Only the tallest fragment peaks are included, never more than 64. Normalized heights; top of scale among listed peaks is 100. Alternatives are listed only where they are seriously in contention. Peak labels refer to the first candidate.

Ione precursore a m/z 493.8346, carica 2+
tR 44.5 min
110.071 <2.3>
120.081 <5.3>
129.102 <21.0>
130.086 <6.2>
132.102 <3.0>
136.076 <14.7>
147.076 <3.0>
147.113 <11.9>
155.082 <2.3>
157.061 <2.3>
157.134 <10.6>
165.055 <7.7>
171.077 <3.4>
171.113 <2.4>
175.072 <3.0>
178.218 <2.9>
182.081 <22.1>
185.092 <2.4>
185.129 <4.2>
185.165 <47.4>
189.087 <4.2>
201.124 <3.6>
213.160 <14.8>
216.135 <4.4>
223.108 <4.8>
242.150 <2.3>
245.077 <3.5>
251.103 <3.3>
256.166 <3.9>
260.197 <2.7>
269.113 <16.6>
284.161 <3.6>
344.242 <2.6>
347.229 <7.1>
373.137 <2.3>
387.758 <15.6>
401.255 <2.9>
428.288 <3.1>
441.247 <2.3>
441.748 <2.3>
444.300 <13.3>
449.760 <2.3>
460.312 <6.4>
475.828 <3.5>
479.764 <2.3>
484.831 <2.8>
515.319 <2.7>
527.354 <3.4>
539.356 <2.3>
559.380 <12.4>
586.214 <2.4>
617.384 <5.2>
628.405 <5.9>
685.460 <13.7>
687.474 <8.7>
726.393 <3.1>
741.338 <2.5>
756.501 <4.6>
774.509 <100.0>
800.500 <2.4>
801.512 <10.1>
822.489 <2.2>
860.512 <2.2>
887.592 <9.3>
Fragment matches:
| m/z | ion |
|---|---|
| 132.102 | y1 |
| 260.197 | y2 |
| 687.474 | y6 |
| 344.242 | y6++ |
| 774.509 | y7 |
| 387.758 | y7++ |
| 887.592 | y8 |
| 444.300 | y8++ |
| 213.160 | b2 |
| 428.288 | b8++ |
| 756.501 | y7-H2O |
| 185.165 | a2 |
| 484.831 | p-H2O++ |
| 147.076 | internal SS-CO |
| 157.061 | internal SS-H2O |
| 175.072 | internal SS |
| 201.124 | internal LS |
Peptide: VLSSVKIKL, probability 60%; else VLKVLSSLK, probability 35%
Another sequence also explains some of the peaks.

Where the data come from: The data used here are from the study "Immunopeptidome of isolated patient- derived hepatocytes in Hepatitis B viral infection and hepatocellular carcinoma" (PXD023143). Source organism: Homo sapiens. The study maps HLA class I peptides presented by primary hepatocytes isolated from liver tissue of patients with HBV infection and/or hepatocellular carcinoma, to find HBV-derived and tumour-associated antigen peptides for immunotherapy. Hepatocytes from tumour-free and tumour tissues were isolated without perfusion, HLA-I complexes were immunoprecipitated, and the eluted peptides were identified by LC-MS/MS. Conditions of this sample: extract: HLA-I bound peptides (immunoprecipitation). Prep note: protease digestion skipped. Instrument used: Orbitrap Fusion Lumos. Fragmentation used: HCD.